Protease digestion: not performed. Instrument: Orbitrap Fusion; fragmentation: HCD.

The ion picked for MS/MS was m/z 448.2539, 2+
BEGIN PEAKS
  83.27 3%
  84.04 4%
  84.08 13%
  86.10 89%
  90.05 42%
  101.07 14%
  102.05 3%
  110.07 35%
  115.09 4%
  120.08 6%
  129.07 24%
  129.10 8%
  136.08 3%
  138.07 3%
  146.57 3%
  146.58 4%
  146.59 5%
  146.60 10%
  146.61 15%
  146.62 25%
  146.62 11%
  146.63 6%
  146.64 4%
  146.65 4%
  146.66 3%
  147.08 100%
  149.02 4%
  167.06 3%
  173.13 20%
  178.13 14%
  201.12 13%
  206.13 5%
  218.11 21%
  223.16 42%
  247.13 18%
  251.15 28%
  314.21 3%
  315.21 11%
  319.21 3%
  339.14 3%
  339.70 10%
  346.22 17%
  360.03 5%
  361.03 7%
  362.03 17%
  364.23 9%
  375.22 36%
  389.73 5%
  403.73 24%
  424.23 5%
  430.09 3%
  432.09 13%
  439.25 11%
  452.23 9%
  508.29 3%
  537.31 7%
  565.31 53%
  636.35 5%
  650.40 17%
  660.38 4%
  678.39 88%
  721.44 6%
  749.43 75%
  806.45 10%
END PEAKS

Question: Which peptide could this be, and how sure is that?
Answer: HIISGGLAGA
Assignment confidence: 0.99

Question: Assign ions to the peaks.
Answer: 147.08 (y2), 86.10 (Imm-L/I), 678.39 (b7), 749.43 (b8), 565.31 (b6), 90.05 (y1), 223.16 (a2), 375.22 (b8(2+)), 110.07 (Imm-H), 251.15 (b2), 403.73 (b9(2+)), 129.07 (y2-18), 218.11 (y3), 173.13 (int IS-28), 650.40 (a7), 346.22 (b3-18), 201.12 (int IS), 439.25 (precursor-18(2+)), 806.45 (b9), 339.70 (b7(2+)), 364.23 (b3), 537.31 (a6), 721.44 (a8), 660.38 (b7-18), 314.21 (int IIS), 508.29 (b5)

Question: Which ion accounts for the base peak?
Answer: m/z 147.08 is due to y2, that is, the last 2 residues (GA), charge 1+.

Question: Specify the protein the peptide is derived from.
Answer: Mitoferrin-1 (SLC25A37, Q9NYZ2), residues 237 to 246.

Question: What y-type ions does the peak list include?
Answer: y1, y2 and y3.

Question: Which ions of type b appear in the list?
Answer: b2, b3, b5, b6, b7, b8 and b9.